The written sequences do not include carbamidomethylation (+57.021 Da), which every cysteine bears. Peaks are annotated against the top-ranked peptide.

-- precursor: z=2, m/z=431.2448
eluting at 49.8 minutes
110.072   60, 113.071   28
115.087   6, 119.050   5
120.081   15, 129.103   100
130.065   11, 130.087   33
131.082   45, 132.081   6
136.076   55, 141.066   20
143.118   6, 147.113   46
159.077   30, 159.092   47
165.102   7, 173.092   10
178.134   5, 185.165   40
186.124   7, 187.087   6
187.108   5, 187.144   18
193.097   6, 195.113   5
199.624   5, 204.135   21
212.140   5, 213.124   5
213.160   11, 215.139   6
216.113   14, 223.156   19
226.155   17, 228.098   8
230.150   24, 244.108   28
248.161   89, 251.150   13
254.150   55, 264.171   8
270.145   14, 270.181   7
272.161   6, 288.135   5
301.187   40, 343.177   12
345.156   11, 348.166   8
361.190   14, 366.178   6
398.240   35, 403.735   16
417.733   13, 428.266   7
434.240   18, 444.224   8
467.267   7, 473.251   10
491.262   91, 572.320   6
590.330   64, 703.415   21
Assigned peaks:
m/z 147.113: y1 +K
m/z 248.161: y2 +T
m/z 434.240: y3 +W
m/z 491.262: y4 +G
m/z 590.330: y5 +V
m/z 703.415: y6 +L
m/z 159.077: b2 +GT
m/z 272.161: b3 +L
m/z 129.103: y1-H2O
m/z 130.087: y1-NH3
m/z 230.150: y2-H2O
m/z 473.251: y4-H2O
m/z 572.320: y5-H2O
m/z 141.066: b2-H2O
m/z 254.150: b3-H2O
m/z 131.082: a2
m/z 185.165: int LV-CO
m/z 187.144: int TL-CO
m/z 213.160: int LV
m/z 215.139: int TL
m/z 216.113: int GW-CO
m/z 244.108: int GW
m/z 270.181: int LVG
m/z 288.135: int WT
m/z 343.177: int VGW
m/z 345.156: int GWT
m/z 444.224: int VGWT
m/z 159.092: immonium W
Top hit: GTLVGWTK
Chance of being right: 0.99
Lower-ranked matches: -
PTMs: none; Calculated mass: 860.4756 Da; Bond coverage: 6 of 7; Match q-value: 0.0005; Source protein: Hexokinase HKDC1 (Hkdc1, Q91W97); Species: Mus musculus; Precursor neutral mass: 860.475 Da

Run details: The analysed material came from Mus musculus. Peptides were produced with trypsin as the protease. Precursor fragmentation: HCD.